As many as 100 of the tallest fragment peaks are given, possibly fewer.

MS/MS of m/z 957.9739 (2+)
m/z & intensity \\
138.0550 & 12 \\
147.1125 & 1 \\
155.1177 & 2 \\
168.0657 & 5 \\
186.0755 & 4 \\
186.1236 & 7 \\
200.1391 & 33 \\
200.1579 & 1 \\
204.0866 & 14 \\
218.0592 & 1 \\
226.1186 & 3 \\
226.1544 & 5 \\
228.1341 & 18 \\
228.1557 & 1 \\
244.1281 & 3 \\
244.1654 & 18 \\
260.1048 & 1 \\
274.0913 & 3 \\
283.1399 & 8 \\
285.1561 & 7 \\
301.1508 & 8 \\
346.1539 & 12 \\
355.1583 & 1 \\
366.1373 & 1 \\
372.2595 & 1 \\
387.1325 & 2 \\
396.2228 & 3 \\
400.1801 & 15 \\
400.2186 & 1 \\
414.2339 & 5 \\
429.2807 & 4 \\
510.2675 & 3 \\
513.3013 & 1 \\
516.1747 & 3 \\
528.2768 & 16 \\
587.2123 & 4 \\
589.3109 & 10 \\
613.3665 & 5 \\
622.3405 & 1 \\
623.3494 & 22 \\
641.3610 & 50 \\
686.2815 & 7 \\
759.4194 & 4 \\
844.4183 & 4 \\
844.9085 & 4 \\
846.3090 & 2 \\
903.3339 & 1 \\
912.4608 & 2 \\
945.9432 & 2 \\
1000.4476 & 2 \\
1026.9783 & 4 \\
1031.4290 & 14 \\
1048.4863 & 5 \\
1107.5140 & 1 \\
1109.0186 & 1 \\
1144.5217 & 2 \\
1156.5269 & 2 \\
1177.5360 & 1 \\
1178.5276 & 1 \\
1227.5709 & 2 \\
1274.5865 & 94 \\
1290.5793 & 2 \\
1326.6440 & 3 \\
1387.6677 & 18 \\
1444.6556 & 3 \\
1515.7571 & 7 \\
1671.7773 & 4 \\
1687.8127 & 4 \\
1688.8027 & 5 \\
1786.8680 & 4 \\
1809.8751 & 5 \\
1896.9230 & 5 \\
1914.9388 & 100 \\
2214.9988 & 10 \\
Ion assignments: 147.1125 y1, 244.1654 y2, 372.2595 y3, 429.2807 y4, 589.3109 y5, 759.4194 y7, 1048.4863 y9, 1177.5360 y10, 1274.5865 y11, 1387.6677 y12, 1515.7571 y13, 1687.8127 y15, 844.4183 y15^2, 1786.8680 y16, 228.1341 b2, 285.1561 b3, 400.1801 b4, 528.2768 b5, 641.3610 b6, 1156.5269 b10, 1227.5709 b11, 1326.6440 b12, 1671.7773 b15, 226.1544 y2-18, 510.2675 b5-18, 623.3494 b6-18, 200.1391 a2, 613.3665 a6, 1914.9388 parent, 186.1236 GK internal, 218.0592 C[Carbamidomethyl]G internal, 244.1281 DK internal, 260.1048 VC[Carbamidomethyl] internal, 301.1508 GDK internal, 346.1539 C[Carbamidomethyl]GK internal, 387.1325 PEC[Carbamidomethyl] internal, 400.2186 VGDK internal, 414.2339 GDKL internal, 516.1747 PEC[Carbamidomethyl]E internal, 587.2123 PEC[Carbamidomethyl]EA internal, 686.2815 PEC[Carbamidomethyl]EAV internal, 1688.8027 y15+i
Sequence: [Carbamidomethyl]-AVGDKLPEC[Carbamidomethyl]EAVC[Carbamidomethyl]GKPK
Posterior probability: 80%
Measured neutral mass: 1913.933 Da

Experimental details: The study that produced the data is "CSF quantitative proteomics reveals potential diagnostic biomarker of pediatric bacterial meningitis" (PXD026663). The sample was sourced from Homo sapiens. The peptides result from digestion with trypsin. Source instrument: Q Exactive. Note that fragments of known charge are reported as if singly charged.